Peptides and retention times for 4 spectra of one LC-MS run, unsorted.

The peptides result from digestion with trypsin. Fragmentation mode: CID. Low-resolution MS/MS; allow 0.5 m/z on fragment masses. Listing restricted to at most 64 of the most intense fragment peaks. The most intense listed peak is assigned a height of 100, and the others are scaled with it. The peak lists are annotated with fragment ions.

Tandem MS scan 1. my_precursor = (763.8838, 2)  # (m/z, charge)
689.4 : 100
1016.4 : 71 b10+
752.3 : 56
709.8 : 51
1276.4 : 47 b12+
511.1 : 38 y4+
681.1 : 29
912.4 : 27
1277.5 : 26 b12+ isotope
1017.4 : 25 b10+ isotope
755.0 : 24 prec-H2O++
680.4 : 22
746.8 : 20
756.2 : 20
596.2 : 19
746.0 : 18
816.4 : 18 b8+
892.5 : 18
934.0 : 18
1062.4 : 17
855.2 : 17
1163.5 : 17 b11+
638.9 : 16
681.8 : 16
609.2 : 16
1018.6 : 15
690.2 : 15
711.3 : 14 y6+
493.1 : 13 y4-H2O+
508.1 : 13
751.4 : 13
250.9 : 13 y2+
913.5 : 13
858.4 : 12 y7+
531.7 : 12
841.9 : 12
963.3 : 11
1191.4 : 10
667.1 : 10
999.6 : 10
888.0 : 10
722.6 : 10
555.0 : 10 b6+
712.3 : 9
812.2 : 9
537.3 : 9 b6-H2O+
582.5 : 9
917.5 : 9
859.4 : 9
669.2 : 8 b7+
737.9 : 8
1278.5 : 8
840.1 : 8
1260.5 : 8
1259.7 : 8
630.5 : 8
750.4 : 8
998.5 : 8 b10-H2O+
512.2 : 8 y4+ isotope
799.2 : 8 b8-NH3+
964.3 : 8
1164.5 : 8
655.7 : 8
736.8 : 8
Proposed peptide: EASGPINFTVFLTM (0.99)
RT (min): 103.6

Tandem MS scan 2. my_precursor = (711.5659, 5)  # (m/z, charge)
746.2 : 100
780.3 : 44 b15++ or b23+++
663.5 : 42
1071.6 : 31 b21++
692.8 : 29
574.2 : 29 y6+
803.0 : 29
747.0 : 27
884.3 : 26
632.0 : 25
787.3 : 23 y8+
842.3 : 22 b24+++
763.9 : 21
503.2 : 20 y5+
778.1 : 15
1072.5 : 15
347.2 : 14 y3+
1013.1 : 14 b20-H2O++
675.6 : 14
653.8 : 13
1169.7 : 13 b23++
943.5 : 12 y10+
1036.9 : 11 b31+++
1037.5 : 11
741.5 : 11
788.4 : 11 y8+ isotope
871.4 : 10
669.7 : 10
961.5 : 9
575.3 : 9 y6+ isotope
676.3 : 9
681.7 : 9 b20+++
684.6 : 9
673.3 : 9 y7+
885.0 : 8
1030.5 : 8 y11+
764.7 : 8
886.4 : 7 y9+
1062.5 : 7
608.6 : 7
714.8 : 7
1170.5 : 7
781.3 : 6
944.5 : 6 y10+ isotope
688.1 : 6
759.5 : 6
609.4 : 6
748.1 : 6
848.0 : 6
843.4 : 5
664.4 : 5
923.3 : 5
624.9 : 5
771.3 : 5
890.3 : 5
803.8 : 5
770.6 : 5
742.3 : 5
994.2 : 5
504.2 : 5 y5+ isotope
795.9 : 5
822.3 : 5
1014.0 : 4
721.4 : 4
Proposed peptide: LGVHALSCHGWVLGEHGDSSVPVWSGVNVAGVSLK (0.99)
RT (min): 72.7

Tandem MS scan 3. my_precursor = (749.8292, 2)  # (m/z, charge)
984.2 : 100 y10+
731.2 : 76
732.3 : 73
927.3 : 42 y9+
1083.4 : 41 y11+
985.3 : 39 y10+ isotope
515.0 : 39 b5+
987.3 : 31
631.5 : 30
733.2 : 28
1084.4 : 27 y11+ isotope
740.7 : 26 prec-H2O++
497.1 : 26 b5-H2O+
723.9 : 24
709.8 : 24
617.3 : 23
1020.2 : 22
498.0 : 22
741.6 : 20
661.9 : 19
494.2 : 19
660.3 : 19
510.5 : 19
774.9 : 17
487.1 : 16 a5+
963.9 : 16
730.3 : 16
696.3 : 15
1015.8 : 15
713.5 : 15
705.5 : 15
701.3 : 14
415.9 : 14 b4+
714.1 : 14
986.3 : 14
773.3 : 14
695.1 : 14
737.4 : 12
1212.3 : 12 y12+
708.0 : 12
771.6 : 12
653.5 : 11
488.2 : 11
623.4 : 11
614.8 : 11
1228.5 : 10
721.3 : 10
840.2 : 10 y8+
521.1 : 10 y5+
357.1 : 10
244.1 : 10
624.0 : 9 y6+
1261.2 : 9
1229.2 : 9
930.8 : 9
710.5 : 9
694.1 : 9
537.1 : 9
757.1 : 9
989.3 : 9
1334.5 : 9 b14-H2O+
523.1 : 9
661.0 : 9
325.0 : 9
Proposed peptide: ATNEVGSDTCACTVK (0.99)
RT (min): 31.6

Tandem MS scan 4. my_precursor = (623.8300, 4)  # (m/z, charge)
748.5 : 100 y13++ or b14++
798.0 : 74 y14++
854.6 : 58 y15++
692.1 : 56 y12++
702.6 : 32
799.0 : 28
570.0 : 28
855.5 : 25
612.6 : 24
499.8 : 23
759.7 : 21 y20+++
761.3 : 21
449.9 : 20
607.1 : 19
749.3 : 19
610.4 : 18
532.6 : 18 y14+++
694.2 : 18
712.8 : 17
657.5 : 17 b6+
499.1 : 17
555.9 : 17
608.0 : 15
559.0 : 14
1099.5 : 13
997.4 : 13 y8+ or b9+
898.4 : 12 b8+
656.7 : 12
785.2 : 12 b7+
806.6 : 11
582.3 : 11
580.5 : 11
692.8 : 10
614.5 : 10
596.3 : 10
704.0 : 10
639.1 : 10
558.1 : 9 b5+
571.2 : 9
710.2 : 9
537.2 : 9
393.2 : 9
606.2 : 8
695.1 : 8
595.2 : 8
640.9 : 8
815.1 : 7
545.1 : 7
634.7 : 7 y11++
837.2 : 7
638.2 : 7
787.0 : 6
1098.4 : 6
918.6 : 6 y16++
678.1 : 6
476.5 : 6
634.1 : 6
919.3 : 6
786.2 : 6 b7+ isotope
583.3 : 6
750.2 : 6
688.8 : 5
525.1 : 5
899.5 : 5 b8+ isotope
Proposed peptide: SEVELVQIVIDGVNYLVDCEKK (0.99)
RT (min): 109.2